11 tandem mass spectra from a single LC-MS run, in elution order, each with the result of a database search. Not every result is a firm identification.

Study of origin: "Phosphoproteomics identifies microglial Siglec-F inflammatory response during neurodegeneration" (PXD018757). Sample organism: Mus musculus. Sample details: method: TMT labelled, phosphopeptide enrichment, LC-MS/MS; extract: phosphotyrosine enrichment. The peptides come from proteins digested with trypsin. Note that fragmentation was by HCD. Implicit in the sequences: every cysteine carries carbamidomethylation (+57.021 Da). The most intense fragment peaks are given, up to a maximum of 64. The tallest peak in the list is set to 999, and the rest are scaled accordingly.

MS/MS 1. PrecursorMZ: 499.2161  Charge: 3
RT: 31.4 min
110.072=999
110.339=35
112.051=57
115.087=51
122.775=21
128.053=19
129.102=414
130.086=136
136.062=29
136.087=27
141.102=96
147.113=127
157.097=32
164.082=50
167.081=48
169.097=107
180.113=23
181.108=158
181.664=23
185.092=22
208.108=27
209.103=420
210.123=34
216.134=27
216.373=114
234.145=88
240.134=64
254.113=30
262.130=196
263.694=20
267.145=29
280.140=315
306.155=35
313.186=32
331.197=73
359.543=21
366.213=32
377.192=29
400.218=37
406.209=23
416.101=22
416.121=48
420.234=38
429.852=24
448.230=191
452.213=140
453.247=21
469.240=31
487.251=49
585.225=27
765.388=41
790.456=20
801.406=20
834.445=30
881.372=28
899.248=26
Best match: HAAPAPS(ph)AKSS(ph)PSK
Confidence in the match: more likely than not
Not ruled out: HAAPAPS(ph)AKS(ph)SPSK - less likely
Positional isomers that this scan does not fully resolve.
Organism: Mus musculus
Precursor neutral mass: 1494.626 Da
Interpreted peaks (best match):
110.072=999 H immonium
110.339=35 ?
112.051=57 ?
115.087=51 ?
122.775=21 ?
128.053=19 ?
129.102=414 y1-H2O
130.086=136 y1-NH3
136.062=29 ?
136.087=27 ?
141.102=96 int(AP-CO)
147.113=127 y1
157.097=32 y3-H2O(2+)
164.082=50 ?
167.081=48 int(PS-H2O)
169.097=107 int(AP)
180.113=23 ?
181.108=158 a2
181.664=23 ?
185.092=22 int(PS)
208.108=27 ?
209.103=420 b2
210.123=34 ?
216.134=27 y2-H2O
216.373=114 ?
234.145=88 y2
240.134=64 int(AAP)
254.113=30 ?
262.130=196 b3-H2O
263.694=20 ?
267.145=29 ?
280.140=315 b3
306.155=35 ?
313.186=32 y3-H2O
331.197=73 y3
359.543=21 ?
366.213=32 ?
377.192=29 b4
400.218=37 y4-H3PO4
406.209=23 ?
416.101=22 ?
416.121=48 ?
420.234=38 a5
429.852=24 y12(3+)
448.230=191 b5
452.213=140 ?
453.247=21 ?
469.240=31 ?
487.251=49 y5-H3PO4
585.225=27 y5
765.388=41 ?
790.456=20 ?
801.406=20 ?
834.445=30 ?
881.372=28 ?
899.248=26 ?

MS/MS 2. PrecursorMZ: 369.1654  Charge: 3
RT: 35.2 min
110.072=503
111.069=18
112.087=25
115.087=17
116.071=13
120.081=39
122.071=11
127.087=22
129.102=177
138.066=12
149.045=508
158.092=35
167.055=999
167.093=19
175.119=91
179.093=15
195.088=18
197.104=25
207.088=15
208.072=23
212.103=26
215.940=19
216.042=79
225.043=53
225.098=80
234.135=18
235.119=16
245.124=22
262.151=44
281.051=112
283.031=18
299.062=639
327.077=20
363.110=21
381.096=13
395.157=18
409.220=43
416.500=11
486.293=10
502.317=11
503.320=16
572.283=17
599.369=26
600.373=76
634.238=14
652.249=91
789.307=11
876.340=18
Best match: TKSHY(ph)FSR
Confidence in the match: almost certain
Precursor mass error: -0.9 ppm
Explained intensity: 25%
Organism: Mus musculus
Precursor neutral mass: 1104.474 Da
Interpreted peaks:
110.072=503 H immonium
111.069=18 ?
112.087=25 R-NH3 immonium
115.087=17 ?
116.071=13 ?
120.081=39 F immonium
122.071=11 ?
127.087=22 ?
129.102=177 ?
138.066=12 ?
149.045=508 ?
158.092=35 y1-NH3
167.055=999 ?
167.093=19 ?
175.119=91 y1
179.093=15 ?
195.088=18 ?
197.104=25 ?
207.088=15 ?
208.072=23 ?
212.103=26 ?
215.940=19 ?
216.042=79 Y(ph) immonium
225.043=53 ?
225.098=80 ?
234.135=18 ?
235.119=16 ?
245.124=22 y2-NH3
262.151=44 y2
281.051=112 ?
283.031=18 ?
299.062=639 ?
327.077=20 ?
363.110=21 ?
381.096=13 ?
395.157=18 y5(2+)
409.220=43 y3
416.500=11 ?
486.293=10 ?
502.317=11 ?
503.320=16 ?
572.283=17 ?
599.369=26 ?
600.373=76 ?
634.238=14 y4-H2O
652.249=91 y4
789.307=11 y5
876.340=18 y6

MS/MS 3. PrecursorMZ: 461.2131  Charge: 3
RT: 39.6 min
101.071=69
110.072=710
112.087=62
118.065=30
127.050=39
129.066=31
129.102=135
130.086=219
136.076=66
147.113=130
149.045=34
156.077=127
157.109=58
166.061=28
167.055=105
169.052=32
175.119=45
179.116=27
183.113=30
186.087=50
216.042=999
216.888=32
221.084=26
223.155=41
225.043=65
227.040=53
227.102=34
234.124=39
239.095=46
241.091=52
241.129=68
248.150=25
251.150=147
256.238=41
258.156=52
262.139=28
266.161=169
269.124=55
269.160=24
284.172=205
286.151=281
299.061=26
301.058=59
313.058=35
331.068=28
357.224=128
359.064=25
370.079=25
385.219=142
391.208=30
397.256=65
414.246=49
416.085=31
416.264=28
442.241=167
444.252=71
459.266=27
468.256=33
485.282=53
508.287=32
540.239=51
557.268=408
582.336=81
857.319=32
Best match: REVGDY(ph)GQLHK
Confidence in the match: almost certain
Precursor mass error: -0.9 ppm
Explained intensity: 76%
Organism: Mus musculus
Precursor neutral mass: 1380.617 Da
Interpreted peaks:
101.071=69 Q immonium
110.072=710 H immonium
112.087=62 R-NH3 immonium
118.065=30 ?
127.050=39 ?
129.066=31 ?
129.102=135 y1-H2O
130.086=219 y1-NH3
136.076=66 Y immonium
147.113=130 y1
149.045=34 ?
156.077=127 ?
157.109=58 ?
166.061=28 ?
167.055=105 ?
169.052=32 ?
175.119=45 ?
179.116=27 ?
183.113=30 ?
186.087=50 int(GQ)
216.042=999 Y(ph) immonium
216.888=32 ?
221.084=26 ?
223.155=41 int(LH-CO)
225.043=65 ?
227.040=53 ?
227.102=34 ?
234.124=39 ?
239.095=46 ?
241.091=52 ?
241.129=68 ?
248.150=25 ?
251.150=147 int(LH)
256.238=41 ?
258.156=52 a2
262.139=28 ?
266.161=169 y2-H2O
269.124=55 b2-NH3
269.160=24 ?
284.172=205 y2
286.151=281 b2
299.061=26 ?
301.058=59 int(Y(ph)G)
313.058=35 ?
331.068=28 int(DY(ph)-CO)
357.224=128 a3
359.064=25 int(DY(ph))
370.079=25 ?
385.219=142 b3
391.208=30 ?
397.256=65 y3
414.246=49 a4
416.085=31 int(GDY(ph))
416.264=28 ?
442.241=167 b4
444.252=71 ?
459.266=27 ?
468.256=33 ?
485.282=53 ?
508.287=32 y4-NH3
540.239=51 b5-NH3
557.268=408 b5
582.336=81 y5
857.319=32 b7

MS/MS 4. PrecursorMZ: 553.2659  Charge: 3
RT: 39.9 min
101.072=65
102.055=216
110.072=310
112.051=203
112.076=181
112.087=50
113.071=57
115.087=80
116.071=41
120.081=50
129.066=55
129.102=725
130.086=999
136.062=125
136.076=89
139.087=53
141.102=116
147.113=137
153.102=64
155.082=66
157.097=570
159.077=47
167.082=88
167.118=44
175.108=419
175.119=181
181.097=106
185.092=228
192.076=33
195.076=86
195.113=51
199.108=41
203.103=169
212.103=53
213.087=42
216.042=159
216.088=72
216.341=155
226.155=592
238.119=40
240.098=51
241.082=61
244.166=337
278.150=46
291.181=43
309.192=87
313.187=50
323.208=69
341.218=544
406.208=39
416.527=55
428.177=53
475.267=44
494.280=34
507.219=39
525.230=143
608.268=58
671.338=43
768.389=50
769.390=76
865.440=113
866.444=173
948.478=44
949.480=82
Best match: TTPSPKT(ph)PPGSGEPPK
Confidence in the match: highly likely
Precursor mass error: -0.1 ppm
Explained intensity: 54%
Organism: Mus musculus
Precursor neutral mass: 1656.776 Da
Interpreted peaks:
101.072=65 ?
102.055=216 E immonium
110.072=310 ?
112.051=203 ?
112.076=181 ?
112.087=50 ?
113.071=57 ?
115.087=80 ?
116.071=41 ?
120.081=50 ?
129.066=55 ?
129.102=725 y1-H2O
130.086=999 y1-NH3
136.062=125 ?
136.076=89 ?
139.087=53 ?
141.102=116 ?
147.113=137 y1
153.102=64 ?
155.082=66 ?
157.097=570 ?
159.077=47 ?
167.082=88 ?
167.118=44 ?
175.108=419 a2
175.119=181 ?
181.097=106 ?
185.092=228 b2-H2O
192.076=33 ?
195.076=86 ?
195.113=51 ?
199.108=41 ?
203.103=169 b2
212.103=53 ?
213.087=42 ?
216.042=159 ?
216.088=72 ?
216.341=155 ?
226.155=592 y2-H2O
238.119=40 ?
240.098=51 ?
241.082=61 ?
244.166=337 y2
278.150=46 ?
291.181=43 ?
309.192=87 ?
313.187=50 int(SPK)
323.208=69 y3-H2O
341.218=544 y3
406.208=39 ?
416.527=55 ?
428.177=53 int(PGSGE)
475.267=44 ?
494.280=34 ?
507.219=39 ?
525.230=143 int(PPGSGE)
608.268=58 ?
671.338=43 y7
768.389=50 y8
769.390=76 ?
865.440=113 y9
866.444=173 ?
948.478=44 y10-H3PO4
949.480=82 ?

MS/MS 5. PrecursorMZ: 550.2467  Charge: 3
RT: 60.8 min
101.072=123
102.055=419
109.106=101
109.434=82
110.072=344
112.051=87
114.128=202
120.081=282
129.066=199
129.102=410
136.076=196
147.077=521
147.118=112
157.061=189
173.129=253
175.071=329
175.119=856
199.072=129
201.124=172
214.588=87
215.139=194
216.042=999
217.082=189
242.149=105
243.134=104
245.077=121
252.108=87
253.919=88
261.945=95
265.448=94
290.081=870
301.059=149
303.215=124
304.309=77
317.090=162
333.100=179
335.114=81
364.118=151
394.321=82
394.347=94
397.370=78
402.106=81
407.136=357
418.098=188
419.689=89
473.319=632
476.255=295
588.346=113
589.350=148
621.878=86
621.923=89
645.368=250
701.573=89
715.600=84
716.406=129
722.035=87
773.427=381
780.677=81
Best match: SSLEDTY(ph)GAGDGLKR
Confidence in the match: about even
Not ruled out: SSLEDT(ph)YGAGDGLKR - less likely; SS(ph)LEDTYGAGDGLKR - less likely; S(ph)SLEDTYGAGDGLKR - less likely
Positional isomers that this scan does not fully resolve.
Organism: Mus musculus
Precursor neutral mass: 1647.718 Da
Interpreted peaks (best match):
101.072=123 ?
102.055=419 E immonium
109.106=101 ?
109.434=82 ?
110.072=344 ?
112.051=87 ?
114.128=202 ?
120.081=282 ?
129.066=199 ?
129.102=410 ?
136.076=196 Y immonium
147.077=521 a2
147.118=112 ?
157.061=189 b2-H2O
173.129=253 ?
175.071=329 b2
175.119=856 y1
199.072=129 ?
201.124=172 ?
214.588=87 ?
215.139=194 ?
216.042=999 Y(ph) immonium
217.082=189 ?
242.149=105 ?
243.134=104 ?
245.077=121 ?
252.108=87 ?
253.919=88 ?
261.945=95 ?
265.448=94 ?
290.081=870 ?
301.059=149 ?
303.215=124 y2
304.309=77 ?
317.090=162 ?
333.100=179 ?
335.114=81 ?
364.118=151 ?
394.321=82 ?
394.347=94 ?
397.370=78 ?
402.106=81 int(TY(ph)G)
407.136=357 ?
418.098=188 ?
419.689=89 ?
473.319=632 y4
476.255=295 ?
588.346=113 y5
589.350=148 ?
621.878=86 ?
621.923=89 ?
645.368=250 y6
701.573=89 ?
715.600=84 ?
716.406=129 y7
722.035=87 ?
773.427=381 y8
780.677=81 ?

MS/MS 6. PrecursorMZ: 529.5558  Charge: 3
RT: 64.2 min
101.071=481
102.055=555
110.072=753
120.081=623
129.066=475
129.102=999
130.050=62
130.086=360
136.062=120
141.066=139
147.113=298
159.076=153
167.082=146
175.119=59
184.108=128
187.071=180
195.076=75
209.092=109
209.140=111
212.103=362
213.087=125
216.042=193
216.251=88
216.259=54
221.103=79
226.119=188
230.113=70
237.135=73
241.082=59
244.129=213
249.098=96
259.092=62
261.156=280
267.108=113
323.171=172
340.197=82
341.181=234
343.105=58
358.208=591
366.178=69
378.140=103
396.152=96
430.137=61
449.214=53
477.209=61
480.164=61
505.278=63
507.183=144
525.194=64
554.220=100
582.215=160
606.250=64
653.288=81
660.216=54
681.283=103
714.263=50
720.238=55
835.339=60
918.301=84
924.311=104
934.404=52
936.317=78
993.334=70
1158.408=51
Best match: AGEEEHVY(ph)SFPNK
Confidence in the match: highly likely
Not ruled out: AGEEEHVYS(ph)FPNK - less likely
Positional isomers that this scan does not fully resolve.
Precursor mass error: +0.4 ppm
Explained intensity: 75%
Organism: Mus musculus
Precursor neutral mass: 1585.646 Da
Interpreted peaks (best match):
101.071=481 a2
102.055=555 E immonium
110.072=753 H immonium
120.081=623 F immonium
129.066=475 b2
129.102=999 y1-H2O
130.050=62 ?
130.086=360 y1-NH3
136.062=120 ?
141.066=139 ?
147.113=298 y1
159.076=153 int(GE-CO)
167.082=146 ?
175.119=59 ?
184.108=128 int(PN-CO)
187.071=180 int(GE)
195.076=75 ?
209.092=109 ?
209.140=111 int(HV-CO)
212.103=362 int(PN)
213.087=125 ?
216.042=193 Y(ph) immonium
216.251=88 ?
216.259=54 ?
221.103=79 ?
226.119=188 ?
230.113=70 a3
237.135=73 int(HV)
241.082=59 int(EE-H2O)
244.129=213 y2-NH3
249.098=96 int(EH-H2O)
259.092=62 int(EE)
261.156=280 y2
267.108=113 int(EH)
323.171=172 ?
340.197=82 y3-H2O
341.181=234 y3-NH3
343.105=58 int(VY(ph))
358.208=591 y3
366.178=69 int(EHV)
378.140=103 int(EEH-H2O)
396.152=96 int(EEH)
430.137=61 int(VY(ph)S)
449.214=53 ?
477.209=61 ?
480.164=61 int(HVY(ph))
505.278=63 y4
507.183=144 ?
525.194=64 int(EEEH)
554.220=100 ?
582.215=160 ?
606.250=64 ?
653.288=81 ?
660.216=54 ?
681.283=103 ?
714.263=50 ?
720.238=55 ?
835.339=60 y6
918.301=84 ?
924.311=104 ?
934.404=52 y7
936.317=78 ?
993.334=70 ?
1158.408=51 ?

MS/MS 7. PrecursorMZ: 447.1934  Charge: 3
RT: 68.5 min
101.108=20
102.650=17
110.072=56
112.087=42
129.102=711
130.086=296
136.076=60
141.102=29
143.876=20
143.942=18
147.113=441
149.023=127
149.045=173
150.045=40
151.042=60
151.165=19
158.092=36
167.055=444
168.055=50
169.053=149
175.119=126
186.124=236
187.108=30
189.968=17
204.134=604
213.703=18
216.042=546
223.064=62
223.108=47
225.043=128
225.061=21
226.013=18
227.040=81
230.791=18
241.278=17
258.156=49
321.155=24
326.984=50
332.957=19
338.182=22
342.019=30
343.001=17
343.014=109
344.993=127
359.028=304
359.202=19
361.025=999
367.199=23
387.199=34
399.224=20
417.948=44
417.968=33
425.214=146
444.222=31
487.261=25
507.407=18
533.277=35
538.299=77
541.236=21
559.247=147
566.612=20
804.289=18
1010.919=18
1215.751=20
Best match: RTEGDY(ph)LSYR
Confidence in the match: highly likely
Precursor mass error: -1.6 ppm
Explained intensity: 19%
Organism: Mus musculus
Precursor neutral mass: 1338.558 Da
Interpreted peaks:
101.108=20 ?
102.650=17 ?
110.072=56 ?
112.087=42 R-NH3 immonium
129.102=711 ?
130.086=296 ?
136.076=60 Y immonium
141.102=29 ?
143.876=20 ?
143.942=18 ?
147.113=441 ?
149.023=127 ?
149.045=173 ?
150.045=40 ?
151.042=60 ?
151.165=19 ?
158.092=36 y1-NH3
167.055=444 ?
168.055=50 ?
169.053=149 ?
175.119=126 y1
186.124=236 ?
187.108=30 ?
189.968=17 ?
204.134=604 ?
213.703=18 ?
216.042=546 Y(ph) immonium
223.064=62 ?
223.108=47 ?
225.043=128 ?
225.061=21 ?
226.013=18 ?
227.040=81 ?
230.791=18 ?
241.278=17 ?
258.156=49 b2
321.155=24 y2-NH3
326.984=50 ?
332.957=19 ?
338.182=22 y2
342.019=30 ?
343.001=17 ?
343.014=109 ?
344.993=127 ?
359.028=304 ?
359.202=19 a3
361.025=999 ?
367.199=23 ?
387.199=34 b3
399.224=20 ?
417.948=44 ?
417.968=33 ?
425.214=146 y3
444.222=31 b4
487.261=25 ?
507.407=18 ?
533.277=35 ?
538.299=77 y4
541.236=21 b5-H2O
559.247=147 b5
566.612=20 ?
804.289=18 ?
1010.919=18 ?
1215.751=20 ?

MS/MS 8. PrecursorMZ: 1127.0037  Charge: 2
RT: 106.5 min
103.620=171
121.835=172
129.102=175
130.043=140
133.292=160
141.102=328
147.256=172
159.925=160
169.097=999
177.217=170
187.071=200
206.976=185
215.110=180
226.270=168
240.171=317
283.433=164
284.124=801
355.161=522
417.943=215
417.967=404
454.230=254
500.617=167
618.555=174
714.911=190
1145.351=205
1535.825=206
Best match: DAPAVPSAPPSY(ph)EEATSGEGLK
Confidence in the match: less likely
Not ruled out: DAPAVPSAPPSYEEATS(ph)GEGLK - less likely; DAPAVPSAPPSYEEAT(ph)SGEGLK - less likely
Positional isomers that this scan does not fully resolve.
Precursor neutral mass: 2251.993 Da
Interpreted peaks (best match):
103.620=171 ?
121.835=172 ?
129.102=175 y1-H2O
130.043=140 ?
133.292=160 ?
141.102=328 ?
147.256=172 ?
159.925=160 ?
169.097=999 ?
177.217=170 ?
187.071=200 b2
206.976=185 ?
215.110=180 ?
226.270=168 ?
240.171=317 ?
283.433=164 ?
284.124=801 b3
355.161=522 b4
417.943=215 ?
417.967=404 ?
454.230=254 b5
500.617=167 ?
618.555=174 ?
714.911=190 ?
1145.351=205 ?
1535.825=206 ?

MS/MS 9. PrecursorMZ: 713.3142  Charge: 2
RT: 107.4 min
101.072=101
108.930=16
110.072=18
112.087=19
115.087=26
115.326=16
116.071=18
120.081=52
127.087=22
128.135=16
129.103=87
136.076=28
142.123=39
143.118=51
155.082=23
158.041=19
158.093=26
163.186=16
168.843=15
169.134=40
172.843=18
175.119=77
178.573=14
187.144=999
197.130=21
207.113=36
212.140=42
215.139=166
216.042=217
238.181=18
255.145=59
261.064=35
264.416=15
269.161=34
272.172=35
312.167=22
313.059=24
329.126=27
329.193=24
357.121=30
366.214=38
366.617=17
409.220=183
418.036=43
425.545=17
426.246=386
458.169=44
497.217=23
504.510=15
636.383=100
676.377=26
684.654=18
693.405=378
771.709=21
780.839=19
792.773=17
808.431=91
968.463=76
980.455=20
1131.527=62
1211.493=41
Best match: TLY(ph)CDGPLPGPR
Confidence in the match: almost certain
Precursor mass error: -1.5 ppm
Explained intensity: 74%
Organism: Mus musculus
Precursor neutral mass: 1424.614 Da
Interpreted peaks:
101.072=101 ?
108.930=16 ?
110.072=18 ?
112.087=19 R-NH3 immonium
115.087=26 ?
115.326=16 ?
116.071=18 ?
120.081=52 ?
127.087=22 int(GP-CO)
128.135=16 ?
129.103=87 ?
136.076=28 Y immonium
142.123=39 ?
143.118=51 ?
155.082=23 int(GP)
158.041=19 ?
158.093=26 y1-NH3
163.186=16 ?
168.843=15 ?
169.134=40 ?
172.843=18 ?
175.119=77 y1
178.573=14 ?
187.144=999 a2
197.130=21 b2-H2O
207.113=36 ?
212.140=42 ?
215.139=166 b2
216.042=217 Y(ph) immonium
238.181=18 ?
255.145=59 y2-NH3
261.064=35 ?
264.416=15 ?
269.161=34 ?
272.172=35 y2
312.167=22 y3-NH3
313.059=24 ?
329.126=27 int(LY(ph)-CO)
329.193=24 y3
357.121=30 int(LY(ph))
366.214=38 ?
366.617=17 ?
409.220=183 y4-NH3
418.036=43 ?
425.545=17 ?
426.246=386 y4
458.169=44 b3
497.217=23 ?
504.510=15 ?
636.383=100 y6
676.377=26 y7-NH3
684.654=18 ?
693.405=378 y7
771.709=21 ?
780.839=19 ?
792.773=17 ?
808.431=91 y8
968.463=76 y9
980.455=20 ?
1131.527=62 ?
1211.493=41 y10

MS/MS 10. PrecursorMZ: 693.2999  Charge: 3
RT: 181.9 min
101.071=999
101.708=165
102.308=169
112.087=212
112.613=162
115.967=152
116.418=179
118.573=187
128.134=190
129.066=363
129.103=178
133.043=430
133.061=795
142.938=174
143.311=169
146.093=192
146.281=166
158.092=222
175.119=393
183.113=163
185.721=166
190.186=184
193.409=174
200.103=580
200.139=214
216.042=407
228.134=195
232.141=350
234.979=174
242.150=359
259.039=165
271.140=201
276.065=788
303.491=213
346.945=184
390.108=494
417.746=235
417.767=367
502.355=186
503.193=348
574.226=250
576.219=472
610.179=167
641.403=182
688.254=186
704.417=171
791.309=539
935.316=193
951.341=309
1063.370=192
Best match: DCNLAAQLLQCSQTY(ph)GR
Confidence in the match: highly likely
Not ruled out: DCNLAAQLLQCSQT(ph)YGR - less likely
Positional isomers that this scan does not fully resolve.
Precursor mass error: +1.0 ppm
Explained intensity: 45%
Organism: Mus musculus
Precursor neutral mass: 2076.878 Da
Interpreted peaks (best match):
101.071=999 Q immonium
101.708=165 ?
102.308=169 ?
112.087=212 R-NH3 immonium
112.613=162 ?
115.967=152 ?
116.418=179 ?
118.573=187 ?
128.134=190 ?
129.066=363 ?
129.103=178 ?
133.043=430 C(cam) immonium
133.061=795 ?
142.938=174 ?
143.311=169 ?
146.093=192 ?
146.281=166 ?
158.092=222 y1-NH3
175.119=393 y1
183.113=163 ?
185.721=166 ?
190.186=184 ?
193.409=174 ?
200.103=580 ?
200.139=214 ?
216.042=407 Y(ph) immonium
228.134=195 ?
232.141=350 y2
234.979=174 ?
242.150=359 ?
259.039=165 ?
271.140=201 int(AAQ)
276.065=788 b2
303.491=213 ?
346.945=184 ?
390.108=494 b3
417.746=235 ?
417.767=367 ?
502.355=186 ?
503.193=348 b4
574.226=250 b5
576.219=472 y4
610.179=167 ?
641.403=182 ?
688.254=186 ?
704.417=171 ?
791.309=539 y6
935.316=193 ?
951.341=309 y7
1063.370=192 ?

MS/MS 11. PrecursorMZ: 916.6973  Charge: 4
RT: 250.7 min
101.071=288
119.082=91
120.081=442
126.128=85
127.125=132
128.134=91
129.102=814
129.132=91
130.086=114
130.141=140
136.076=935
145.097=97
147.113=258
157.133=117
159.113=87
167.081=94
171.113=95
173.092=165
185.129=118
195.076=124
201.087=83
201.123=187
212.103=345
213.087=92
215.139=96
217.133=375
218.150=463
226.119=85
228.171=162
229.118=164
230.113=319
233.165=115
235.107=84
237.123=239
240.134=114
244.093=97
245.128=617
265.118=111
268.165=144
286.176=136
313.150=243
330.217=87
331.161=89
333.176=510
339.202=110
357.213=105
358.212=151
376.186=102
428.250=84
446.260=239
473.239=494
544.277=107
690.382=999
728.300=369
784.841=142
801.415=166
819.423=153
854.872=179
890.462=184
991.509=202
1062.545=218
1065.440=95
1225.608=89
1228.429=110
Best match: VKVENHY(ph)DFQDIASVVALTQTYATAEPFIDAK
Confidence in the match: highly likely
Precursor mass error: +1.5 ppm
Explained intensity: 89%
Organism: Mus musculus
Precursor neutral mass: 3662.760 Da
Interpreted peaks:
101.071=288 Q immonium
119.082=91 ?
120.081=442 F immonium
126.128=85 ?
127.125=132 ?
128.134=91 ?
129.102=814 y1-H2O
129.132=91 ?
130.086=114 y1-NH3
130.141=140 ?
136.076=935 Y immonium
145.097=97 int(AT-CO)
147.113=258 y1
157.133=117 int(IA-CO)
159.113=87 ?
167.081=94 ?
171.113=95 int(VA)
173.092=165 int(AT)
185.129=118 int(IA)
195.076=124 ?
201.087=83 int(AE)
201.123=187 y2-NH3
212.103=345 int(TQ-H2O)
213.087=92 ?
215.139=96 int(LT)
217.133=375 int(PF-CO)
218.150=463 y2
226.119=85 ?
228.171=162 b2
229.118=164 int(VE)
230.113=319 int(TQ)
233.165=115 ?
235.107=84 int(YA)
237.123=239 int(TY-CO)
240.134=114 ?
244.093=97 int(EN)
245.128=617 int(PF)
265.118=111 int(TY)
268.165=144 int(SVV-H2O)
286.176=136 int(SVV)
313.150=243 int(TQT-H2O)
330.217=87 ?
331.161=89 int(TQT)
333.176=510 y3
339.202=110 int(KVE-H2O)
357.213=105 int(KVE)
358.212=151 int(PFI)
376.186=102 int(FID)
428.250=84 y4-H2O
446.260=239 y4
473.239=494 int(PFID)
544.277=107 int(PFIDA)
690.382=999 y6
728.300=369 b11(2+)
784.841=142 b12(2+)
801.415=166 y7-H2O
819.423=153 y7
854.872=179 b14-H2O(2+)
890.462=184 y8
991.509=202 y9
1062.545=218 y10
1065.440=95 b8
1225.608=89 y11
1228.429=110 ?